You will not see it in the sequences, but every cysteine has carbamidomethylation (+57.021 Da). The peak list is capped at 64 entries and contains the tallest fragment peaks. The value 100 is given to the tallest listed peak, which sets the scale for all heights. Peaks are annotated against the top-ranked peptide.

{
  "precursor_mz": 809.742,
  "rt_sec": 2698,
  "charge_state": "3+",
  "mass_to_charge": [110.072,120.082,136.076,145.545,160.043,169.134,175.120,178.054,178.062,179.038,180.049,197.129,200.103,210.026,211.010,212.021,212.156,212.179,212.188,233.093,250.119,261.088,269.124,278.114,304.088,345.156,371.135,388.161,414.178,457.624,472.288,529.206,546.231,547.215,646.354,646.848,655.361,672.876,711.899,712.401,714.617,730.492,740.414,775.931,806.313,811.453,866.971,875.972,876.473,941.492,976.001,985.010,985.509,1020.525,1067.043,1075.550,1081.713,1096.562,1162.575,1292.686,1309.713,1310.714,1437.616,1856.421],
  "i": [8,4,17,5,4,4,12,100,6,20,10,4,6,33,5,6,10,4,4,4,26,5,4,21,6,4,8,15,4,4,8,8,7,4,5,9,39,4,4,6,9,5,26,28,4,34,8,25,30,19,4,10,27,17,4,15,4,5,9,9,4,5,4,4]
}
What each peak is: none made
Peptide call: no confident match

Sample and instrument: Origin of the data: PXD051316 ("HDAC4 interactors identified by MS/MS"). The sample originates from Homo sapiens. The digestion used trypsin. Fragment ions were generated by HCD.